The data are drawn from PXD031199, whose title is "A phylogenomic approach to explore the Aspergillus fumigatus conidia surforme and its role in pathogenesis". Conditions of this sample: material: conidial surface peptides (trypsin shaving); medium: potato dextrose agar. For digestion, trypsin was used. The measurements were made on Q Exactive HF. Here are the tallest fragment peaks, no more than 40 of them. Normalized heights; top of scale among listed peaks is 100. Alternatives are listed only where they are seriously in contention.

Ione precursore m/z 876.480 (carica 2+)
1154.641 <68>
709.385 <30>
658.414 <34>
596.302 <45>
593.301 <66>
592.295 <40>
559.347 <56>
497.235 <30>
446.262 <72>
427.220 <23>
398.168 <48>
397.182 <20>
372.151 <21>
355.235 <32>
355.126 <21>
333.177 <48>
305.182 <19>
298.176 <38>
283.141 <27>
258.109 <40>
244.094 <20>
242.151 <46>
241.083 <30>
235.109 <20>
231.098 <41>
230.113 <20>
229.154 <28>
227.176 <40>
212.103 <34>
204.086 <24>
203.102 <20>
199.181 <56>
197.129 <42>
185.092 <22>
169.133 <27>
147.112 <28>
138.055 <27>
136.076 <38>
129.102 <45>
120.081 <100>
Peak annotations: {"y1 +K": 147.112, "y3 +GE": 333.177, "y4 +L": 446.262, "y5 +I": 559.347, "y6 +V": 658.414, "y11": 1154.641, "b2 +IL": 227.176, "b3 +Q": 355.235, "y1-H2O": 129.102, "a2": 199.181, "internal PNA": 283.141, "internal QEN": 372.151, "internal NPNA": 397.182, "internal PNAD": 398.168, "internal PNADV": 497.235, "internal PNADVV": 596.302}
Best candidate: ILQENPNADVVILGEK
Confidence: very high
Modifications: none
Formula: C77H130N20O26
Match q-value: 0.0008
Neutral mass: 1750.945 Da
Order not fixed by the main ion series: E4-N5, P6-V10, G14-E15